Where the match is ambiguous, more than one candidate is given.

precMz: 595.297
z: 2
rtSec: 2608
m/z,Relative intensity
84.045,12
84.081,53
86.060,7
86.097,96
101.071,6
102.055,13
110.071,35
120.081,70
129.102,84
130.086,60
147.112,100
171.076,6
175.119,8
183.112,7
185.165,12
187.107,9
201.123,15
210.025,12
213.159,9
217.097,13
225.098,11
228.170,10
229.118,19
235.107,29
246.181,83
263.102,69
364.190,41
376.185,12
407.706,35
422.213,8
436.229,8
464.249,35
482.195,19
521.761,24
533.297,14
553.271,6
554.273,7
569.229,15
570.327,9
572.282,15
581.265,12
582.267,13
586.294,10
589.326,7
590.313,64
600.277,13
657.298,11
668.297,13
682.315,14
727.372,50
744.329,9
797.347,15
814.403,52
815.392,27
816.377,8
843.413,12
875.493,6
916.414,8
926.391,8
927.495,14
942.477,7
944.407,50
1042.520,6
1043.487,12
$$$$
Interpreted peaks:
147.112 → y1
246.181 → y2
533.297 → y5
590.313 → y6
727.372 → y7
364.190 → y7 2+
814.403 → y8
407.706 → y8 2+
927.495 → y9
464.249 → y9 2+
1042.520 → y10
521.761 → y10 2+
263.102 → b2
376.185 → b3
600.277 → b5
657.298 → b6
744.329 → b7
944.407 → b9
129.102 → y1-H2O
130.086 → y1-NH3
228.170 → y2-H2O
582.267 → b5-H2O
926.391 → b9-H2O
235.107 → a2
572.282 → a5
916.414 → a9
586.294 → parent-H2O 2+
183.112 → int. LS-H2O
201.123 → int. LS
225.098 → int. SH
229.118 → int. DL
84.081 → imm K-NH3
86.097 → imm L/I
110.071 → imm H
120.081 → imm F
Leading candidate: FDLSHGSAQ[Deamidated]VK - 0.99
Calculated mass: 1188.5775 Da | Intensity explained: 80% | Source protein: Hemoglobin subunit alpha (HBA1, P69905) | Protein positions: 47-57

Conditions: Species of origin: Homo sapiens. Sample conditions: material: lung tissue; clinical group: adjacent non-malignant lung tissue; method: nanoLC-MS/MS, Q Exactive Plus, data-dependent, label-free. Fragmented using HCD.